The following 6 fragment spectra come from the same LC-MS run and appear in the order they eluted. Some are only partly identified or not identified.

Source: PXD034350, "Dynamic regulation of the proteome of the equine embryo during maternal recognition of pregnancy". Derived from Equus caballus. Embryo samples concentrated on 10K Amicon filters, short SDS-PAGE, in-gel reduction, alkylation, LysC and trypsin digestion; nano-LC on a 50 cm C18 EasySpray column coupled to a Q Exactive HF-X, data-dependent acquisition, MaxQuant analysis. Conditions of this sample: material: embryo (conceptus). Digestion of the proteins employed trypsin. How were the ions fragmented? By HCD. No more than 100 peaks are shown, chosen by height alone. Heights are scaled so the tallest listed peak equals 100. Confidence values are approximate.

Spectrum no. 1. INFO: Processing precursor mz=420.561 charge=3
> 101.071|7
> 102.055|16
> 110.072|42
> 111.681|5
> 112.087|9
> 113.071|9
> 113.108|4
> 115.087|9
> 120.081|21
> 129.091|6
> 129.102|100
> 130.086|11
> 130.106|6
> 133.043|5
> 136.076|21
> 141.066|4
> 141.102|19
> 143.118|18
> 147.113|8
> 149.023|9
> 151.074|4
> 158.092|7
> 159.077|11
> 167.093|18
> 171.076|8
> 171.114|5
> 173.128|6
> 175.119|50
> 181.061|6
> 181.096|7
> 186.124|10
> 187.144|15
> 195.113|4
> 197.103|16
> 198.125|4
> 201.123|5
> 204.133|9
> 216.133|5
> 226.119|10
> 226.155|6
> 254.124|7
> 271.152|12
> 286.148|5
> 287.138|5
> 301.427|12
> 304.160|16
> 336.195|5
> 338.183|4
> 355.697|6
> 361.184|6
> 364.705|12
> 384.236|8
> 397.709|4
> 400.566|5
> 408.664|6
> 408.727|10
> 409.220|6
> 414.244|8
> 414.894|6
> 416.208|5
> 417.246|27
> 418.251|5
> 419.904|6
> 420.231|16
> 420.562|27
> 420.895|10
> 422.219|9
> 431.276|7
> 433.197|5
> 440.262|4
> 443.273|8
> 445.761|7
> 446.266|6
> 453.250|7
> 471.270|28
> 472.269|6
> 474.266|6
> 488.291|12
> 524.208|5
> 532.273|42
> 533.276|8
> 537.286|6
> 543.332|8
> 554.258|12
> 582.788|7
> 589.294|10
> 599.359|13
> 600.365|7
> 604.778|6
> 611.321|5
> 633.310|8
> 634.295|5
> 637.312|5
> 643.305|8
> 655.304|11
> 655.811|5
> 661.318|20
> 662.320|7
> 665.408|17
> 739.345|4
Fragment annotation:
102.055 immonium E
112.087 immonium R-NH3
158.092 y1-NH3
175.119 y1
254.124 b2-NH3
271.152 b2
286.148 y2-H2O
287.138 y2-NH3
304.160 y2
355.697 b6-H2O++
364.705 b6++
384.236 b3
417.246 y3
418.251 y3 M+1
420.562 p+++
420.895 p+++ M+1
422.219 b7++
443.273 a4
471.270 b4
472.269 b4 M+1
532.273 y4
533.276 y4 M+1
599.359 b5
600.365 b5 M+1
643.305 y5-H2O
661.318 y5
662.320 y5 M+1
Rank 1: [+57.0215]-GRLSKEDIER [70%]

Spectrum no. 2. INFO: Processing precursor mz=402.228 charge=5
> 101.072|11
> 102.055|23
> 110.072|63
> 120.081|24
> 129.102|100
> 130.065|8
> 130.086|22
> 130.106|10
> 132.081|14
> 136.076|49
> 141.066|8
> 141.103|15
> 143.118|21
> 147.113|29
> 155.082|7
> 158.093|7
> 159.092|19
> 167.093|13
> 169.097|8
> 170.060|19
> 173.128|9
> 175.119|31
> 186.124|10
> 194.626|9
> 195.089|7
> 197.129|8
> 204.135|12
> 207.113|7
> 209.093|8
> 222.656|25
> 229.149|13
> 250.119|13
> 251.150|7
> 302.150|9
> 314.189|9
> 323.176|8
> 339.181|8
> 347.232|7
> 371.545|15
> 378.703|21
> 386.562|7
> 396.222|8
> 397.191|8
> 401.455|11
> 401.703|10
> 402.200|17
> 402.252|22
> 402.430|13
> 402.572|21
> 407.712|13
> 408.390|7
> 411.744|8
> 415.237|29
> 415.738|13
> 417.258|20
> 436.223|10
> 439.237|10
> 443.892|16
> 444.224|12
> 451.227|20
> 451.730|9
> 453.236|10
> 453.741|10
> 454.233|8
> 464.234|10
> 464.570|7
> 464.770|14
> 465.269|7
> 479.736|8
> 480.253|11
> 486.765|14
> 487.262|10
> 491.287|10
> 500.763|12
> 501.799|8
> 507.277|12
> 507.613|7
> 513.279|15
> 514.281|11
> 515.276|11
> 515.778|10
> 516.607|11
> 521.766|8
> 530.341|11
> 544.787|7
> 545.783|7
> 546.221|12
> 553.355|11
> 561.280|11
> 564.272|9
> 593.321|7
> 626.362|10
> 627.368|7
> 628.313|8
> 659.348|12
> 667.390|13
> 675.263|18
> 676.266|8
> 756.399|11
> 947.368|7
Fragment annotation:
102.055 immonium E
110.072 immonium H
129.102 y1-H2O
130.086 y1-NH3
130.106 y1-H2O M+1
147.113 y1
314.189 b5++
347.232 y3
378.703 b6++
411.744 y8++
436.223 b7++
479.736 b8++
516.607 b14+++
593.321 b10++
626.362 y12++
756.399 b6
Rank 1: [+57.0215]-RAVSREDSVKPGAHLTVK [40%]; or RAVSRE[+57.0215]DSVKPGAHLTVK [10%]; or RAVSREDSVK[+57.0215]PGAHLTVK [5%]

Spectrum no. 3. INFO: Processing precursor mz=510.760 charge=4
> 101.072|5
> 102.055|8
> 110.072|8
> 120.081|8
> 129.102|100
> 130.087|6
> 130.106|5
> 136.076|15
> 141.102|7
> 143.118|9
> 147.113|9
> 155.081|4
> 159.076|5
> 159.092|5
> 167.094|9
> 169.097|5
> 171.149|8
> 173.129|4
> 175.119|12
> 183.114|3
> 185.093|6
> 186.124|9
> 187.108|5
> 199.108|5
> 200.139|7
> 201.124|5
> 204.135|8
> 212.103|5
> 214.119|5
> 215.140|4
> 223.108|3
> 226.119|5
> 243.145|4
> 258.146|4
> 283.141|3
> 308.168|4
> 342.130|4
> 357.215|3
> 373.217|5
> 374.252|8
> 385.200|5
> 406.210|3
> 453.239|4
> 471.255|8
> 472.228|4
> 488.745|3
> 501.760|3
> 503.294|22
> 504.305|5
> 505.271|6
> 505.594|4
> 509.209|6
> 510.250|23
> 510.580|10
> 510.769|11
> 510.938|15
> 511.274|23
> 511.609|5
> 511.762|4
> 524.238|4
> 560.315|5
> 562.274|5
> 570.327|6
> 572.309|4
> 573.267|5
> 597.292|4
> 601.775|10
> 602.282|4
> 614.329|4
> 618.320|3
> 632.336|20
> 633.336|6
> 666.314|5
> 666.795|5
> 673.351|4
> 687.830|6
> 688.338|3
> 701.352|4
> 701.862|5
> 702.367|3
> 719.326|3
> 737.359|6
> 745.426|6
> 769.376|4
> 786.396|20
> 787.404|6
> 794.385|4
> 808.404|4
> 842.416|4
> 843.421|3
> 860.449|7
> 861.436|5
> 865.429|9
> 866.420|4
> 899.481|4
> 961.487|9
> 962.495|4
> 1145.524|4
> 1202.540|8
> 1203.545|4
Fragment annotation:
102.055 immonium E
129.102 y1-H2O
130.087 y1-NH3
130.106 y1-H2O M+1
147.113 y1
159.092 immonium W
200.139 y2-H2O
201.124 y2-NH3
243.145 y4-H2O++
357.215 b3
374.252 y3
503.294 y4
601.775 y9++
701.352 y11++
769.376 b13++
842.416 y14++
861.436 y6
1202.540 y9
1203.545 y9 M+1
Rank 1: IKDPNAAKPEDWD[+57.0215]ERAK [30%]; or IKDPNAAKPED[+57.0215]WDERAK [15%]; or IKDPNAAKPE[+57.0215]DWDERAK [15%]; or IKDPNAAKPEDWDE[+57.0215]RAK [5%]

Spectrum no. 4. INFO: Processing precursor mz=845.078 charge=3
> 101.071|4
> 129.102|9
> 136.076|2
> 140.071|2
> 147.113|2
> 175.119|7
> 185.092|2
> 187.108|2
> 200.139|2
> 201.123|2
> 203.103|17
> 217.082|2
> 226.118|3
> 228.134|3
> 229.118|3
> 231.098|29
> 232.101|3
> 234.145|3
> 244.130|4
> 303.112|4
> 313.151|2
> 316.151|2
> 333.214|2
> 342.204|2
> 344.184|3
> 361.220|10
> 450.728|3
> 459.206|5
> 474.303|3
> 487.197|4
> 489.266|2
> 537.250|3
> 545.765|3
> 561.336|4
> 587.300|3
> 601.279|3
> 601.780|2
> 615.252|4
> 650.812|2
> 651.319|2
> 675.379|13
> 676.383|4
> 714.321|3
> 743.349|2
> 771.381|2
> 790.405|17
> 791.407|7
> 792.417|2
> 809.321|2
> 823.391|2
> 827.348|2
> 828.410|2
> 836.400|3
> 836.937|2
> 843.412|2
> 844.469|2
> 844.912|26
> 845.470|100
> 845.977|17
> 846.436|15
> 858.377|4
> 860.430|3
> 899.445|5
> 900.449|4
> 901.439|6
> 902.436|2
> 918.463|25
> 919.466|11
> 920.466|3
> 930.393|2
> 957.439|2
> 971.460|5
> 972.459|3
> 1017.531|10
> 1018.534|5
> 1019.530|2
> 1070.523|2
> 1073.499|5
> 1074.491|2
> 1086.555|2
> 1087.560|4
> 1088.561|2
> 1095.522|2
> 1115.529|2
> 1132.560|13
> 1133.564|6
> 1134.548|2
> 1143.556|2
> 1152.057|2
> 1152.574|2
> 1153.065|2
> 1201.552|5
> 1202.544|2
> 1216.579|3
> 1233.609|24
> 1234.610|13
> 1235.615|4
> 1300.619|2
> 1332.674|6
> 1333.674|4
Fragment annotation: no ion series assigned
Rank 1: no confident match

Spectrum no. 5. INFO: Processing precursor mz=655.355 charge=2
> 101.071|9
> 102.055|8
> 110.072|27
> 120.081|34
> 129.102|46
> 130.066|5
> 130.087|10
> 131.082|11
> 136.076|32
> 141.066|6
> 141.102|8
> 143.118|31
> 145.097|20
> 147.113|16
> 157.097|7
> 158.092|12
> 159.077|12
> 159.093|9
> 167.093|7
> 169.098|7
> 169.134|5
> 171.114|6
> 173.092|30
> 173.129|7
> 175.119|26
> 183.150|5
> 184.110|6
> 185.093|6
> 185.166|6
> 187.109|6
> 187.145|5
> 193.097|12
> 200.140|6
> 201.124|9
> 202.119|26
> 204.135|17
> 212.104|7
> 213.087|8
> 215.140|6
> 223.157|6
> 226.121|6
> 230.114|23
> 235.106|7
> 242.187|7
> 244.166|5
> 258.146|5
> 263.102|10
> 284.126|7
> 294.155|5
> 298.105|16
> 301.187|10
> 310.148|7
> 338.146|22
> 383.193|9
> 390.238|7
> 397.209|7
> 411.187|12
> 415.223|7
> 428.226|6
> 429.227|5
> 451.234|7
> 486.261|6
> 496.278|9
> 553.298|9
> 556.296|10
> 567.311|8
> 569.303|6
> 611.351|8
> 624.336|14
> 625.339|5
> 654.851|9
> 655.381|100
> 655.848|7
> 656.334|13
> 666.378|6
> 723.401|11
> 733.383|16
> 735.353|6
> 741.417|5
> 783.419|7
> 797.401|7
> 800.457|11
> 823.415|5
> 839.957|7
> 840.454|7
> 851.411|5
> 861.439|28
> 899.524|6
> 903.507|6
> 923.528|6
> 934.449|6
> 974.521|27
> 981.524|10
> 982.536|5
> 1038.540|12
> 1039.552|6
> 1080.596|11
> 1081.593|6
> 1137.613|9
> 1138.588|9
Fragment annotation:
129.102 y1-H2O
130.087 y1-NH3
131.082 a1
136.076 immonium Y
147.113 y1
159.077 b1
202.119 a2
212.104 b2-H2O
230.114 b2
301.187 a3
390.238 y7++
496.278 y4
567.311 y5
666.378 y6
981.524 y9
982.536 y9 M+1
1080.596 y10
1081.593 y10 M+1
Rank 1: [+57.0215]-TAVDSLVAYSVK [45%]; or TAVDSLVAYSVK[+57.0215] [10%]

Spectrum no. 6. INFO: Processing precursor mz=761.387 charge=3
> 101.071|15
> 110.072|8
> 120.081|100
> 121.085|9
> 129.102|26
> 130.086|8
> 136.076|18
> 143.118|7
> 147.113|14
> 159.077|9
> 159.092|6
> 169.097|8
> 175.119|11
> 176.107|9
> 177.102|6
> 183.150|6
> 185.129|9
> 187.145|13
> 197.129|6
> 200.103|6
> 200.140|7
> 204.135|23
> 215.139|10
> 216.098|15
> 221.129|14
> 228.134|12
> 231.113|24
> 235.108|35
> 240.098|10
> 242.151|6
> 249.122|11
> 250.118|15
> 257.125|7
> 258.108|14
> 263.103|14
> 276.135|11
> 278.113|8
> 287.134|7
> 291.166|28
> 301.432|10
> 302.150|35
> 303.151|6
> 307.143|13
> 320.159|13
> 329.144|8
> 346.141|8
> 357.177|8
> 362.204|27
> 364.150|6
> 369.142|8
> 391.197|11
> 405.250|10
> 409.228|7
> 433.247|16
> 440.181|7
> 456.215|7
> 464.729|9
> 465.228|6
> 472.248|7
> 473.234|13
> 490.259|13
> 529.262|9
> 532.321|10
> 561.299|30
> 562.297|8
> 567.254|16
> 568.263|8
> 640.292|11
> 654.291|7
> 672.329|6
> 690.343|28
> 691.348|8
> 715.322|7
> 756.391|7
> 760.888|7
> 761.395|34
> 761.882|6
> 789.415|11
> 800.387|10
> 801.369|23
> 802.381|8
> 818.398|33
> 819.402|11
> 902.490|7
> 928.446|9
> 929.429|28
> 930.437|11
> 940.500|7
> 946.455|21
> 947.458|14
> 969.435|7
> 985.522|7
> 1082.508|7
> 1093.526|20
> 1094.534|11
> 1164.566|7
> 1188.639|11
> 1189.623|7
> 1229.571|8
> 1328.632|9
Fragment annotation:
101.071 immonium Q
120.081 immonium F
121.085 immonium F M+1
129.102 y1-H2O
130.086 y1-NH3
147.113 y1
159.077 AS internal
185.129 AL internal
187.145 LT-CO internal
197.129 LT-H2O internal
200.103 AQ internal
200.140 VQ-CO internal
204.135 y2
215.139 LT internal
216.098 TN internal
221.129 a2
228.134 VQ internal
231.113 b2-H2O
240.098 QE-H2O internal
249.122 b2
257.125 QQ internal
258.108 QE internal
276.135 FQ internal
287.134 TNA internal
291.166 y3
302.150 b3-H2O
303.151 b3-H2O M+1
320.159 b3
329.144 QEA internal
357.177 VQE internal
362.204 y4
405.250 a4
433.247 b4
464.729 y9-H2O++
465.228 y9-H2O++ M+1
472.248 y5-H2O
473.234 y5-NH3
490.259 y5
561.299 y6
672.329 y7-H2O
690.343 y7
691.348 y7 M+1
789.415 b7
800.387 y8-H2O
801.369 y8-NH3
818.398 y8
819.402 y8 M+1
902.490 b8
928.446 y9-H2O
929.429 y9-NH3
930.437 y9-NH3 M+1
946.455 y9
947.458 y9 M+1
1093.526 y10
1094.534 y10 M+1
1164.566 y11
1188.639 b11
Rank 1: FTALVQELTNAFQQEAQASGK as its M+1 isotope [98%]
Formula: C100H157N27O34
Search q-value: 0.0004
Order not fixed by the main ion series: F1-T2, V5-E7, T9-N10